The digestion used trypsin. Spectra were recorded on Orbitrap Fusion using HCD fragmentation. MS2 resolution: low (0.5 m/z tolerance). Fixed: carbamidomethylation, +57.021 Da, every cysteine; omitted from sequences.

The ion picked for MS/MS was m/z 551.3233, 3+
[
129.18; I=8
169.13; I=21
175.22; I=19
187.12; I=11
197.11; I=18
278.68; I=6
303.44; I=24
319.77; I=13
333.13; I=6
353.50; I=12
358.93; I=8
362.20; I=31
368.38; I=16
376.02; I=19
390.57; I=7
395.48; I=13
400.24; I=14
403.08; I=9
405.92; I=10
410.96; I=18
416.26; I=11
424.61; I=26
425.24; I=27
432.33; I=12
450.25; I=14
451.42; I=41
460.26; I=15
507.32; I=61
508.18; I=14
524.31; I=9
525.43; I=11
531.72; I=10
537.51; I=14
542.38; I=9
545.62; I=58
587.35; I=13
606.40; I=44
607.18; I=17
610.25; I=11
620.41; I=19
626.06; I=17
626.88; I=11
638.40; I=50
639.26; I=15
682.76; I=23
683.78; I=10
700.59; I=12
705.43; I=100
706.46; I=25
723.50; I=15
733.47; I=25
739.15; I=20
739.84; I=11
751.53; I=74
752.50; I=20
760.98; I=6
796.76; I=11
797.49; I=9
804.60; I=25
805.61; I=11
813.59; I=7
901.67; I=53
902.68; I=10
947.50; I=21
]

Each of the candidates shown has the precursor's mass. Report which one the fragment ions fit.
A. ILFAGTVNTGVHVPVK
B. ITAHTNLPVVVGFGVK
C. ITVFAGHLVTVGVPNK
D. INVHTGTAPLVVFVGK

The answer is B. Matched ions (b and y): 2 for A, 18 for B, 1 for C and 4 for D.

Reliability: 99%
Peak assignments: {"129.18": "y1-H2O", "187.12": "a2", "197.11": "b2-H2O", "303.44": "y3", "319.77": "b6++", "353.50": "y7++", "403.08": "y8++", "432.33": "y4-H2O", "450.25": "y4", "451.42": "y9++", "507.32": "y5", "524.31": "b5", "545.62": "p-H2O+++", "606.40": "y6", "620.41": "b6-H2O", "638.40": "b6", "639.26": "b6 M+1", "705.43": "y7", "706.46": "y7 M+1", "733.47": "b7-H2O", "751.53": "b7", "752.50": "b7 M+1", "760.98": "y15-H2O++", "804.60": "y8", "805.61": "y8 M+1", "901.67": "y9", "902.68": "y9 M+1", "947.50": "b9"}